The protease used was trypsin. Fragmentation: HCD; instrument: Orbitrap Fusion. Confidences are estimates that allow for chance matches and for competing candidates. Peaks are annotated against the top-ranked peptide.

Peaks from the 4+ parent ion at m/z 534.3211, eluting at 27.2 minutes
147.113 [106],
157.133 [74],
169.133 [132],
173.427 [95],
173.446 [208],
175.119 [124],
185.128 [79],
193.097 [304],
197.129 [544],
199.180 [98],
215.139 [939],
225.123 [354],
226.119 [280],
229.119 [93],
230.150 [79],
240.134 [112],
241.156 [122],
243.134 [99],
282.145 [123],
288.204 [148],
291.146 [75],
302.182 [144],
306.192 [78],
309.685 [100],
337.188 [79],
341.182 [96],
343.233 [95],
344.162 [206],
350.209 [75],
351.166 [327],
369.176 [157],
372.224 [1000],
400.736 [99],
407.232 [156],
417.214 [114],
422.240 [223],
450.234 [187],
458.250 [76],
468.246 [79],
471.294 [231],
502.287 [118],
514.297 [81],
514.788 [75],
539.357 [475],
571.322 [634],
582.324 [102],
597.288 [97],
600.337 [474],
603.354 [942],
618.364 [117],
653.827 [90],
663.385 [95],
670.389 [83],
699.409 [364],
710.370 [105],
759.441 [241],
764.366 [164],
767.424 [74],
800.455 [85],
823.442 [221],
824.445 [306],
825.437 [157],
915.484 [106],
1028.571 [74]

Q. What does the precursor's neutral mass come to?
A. The expression (m/z − 1.00728) × 4 evaluates to 2133.255 Da.

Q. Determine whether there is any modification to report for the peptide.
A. No, none.

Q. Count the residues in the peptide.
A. It has 19 residues.

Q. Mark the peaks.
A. 175.12 = y1 +R, 288.20 = y2 +I, 514.30 = y4 +PE, 571.32 = y5 +G, 699.41 = y6 +K, 350.21 = y6^2, 800.46 = y7 +T, 400.74 = y7^2, 915.48 = y8 +D, 458.25 = y8^2, 1028.57 = y9 +L, 514.79 = y9^2, 663.39 = y12^2 +AIL, 240.13 = b2-18, 468.25 = b4-17, 230.15 = a2, 343.23 = a3

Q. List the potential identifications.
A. EKLNKPVAILLDTKGPEIR
Probability correct: 0.99

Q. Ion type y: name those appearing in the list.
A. y1, y2, y4, y5, y6, y7, y8, y9 and y12.

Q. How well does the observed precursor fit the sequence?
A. From the calculated m/z, 534.3203, an error of +1.5 ppm follows.

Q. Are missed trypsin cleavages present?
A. 2 (after K2 and K14).

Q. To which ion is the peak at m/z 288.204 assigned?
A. m/z: 288.204 | Ion: y2 | Description: the last 2 residues (IR), charge 1+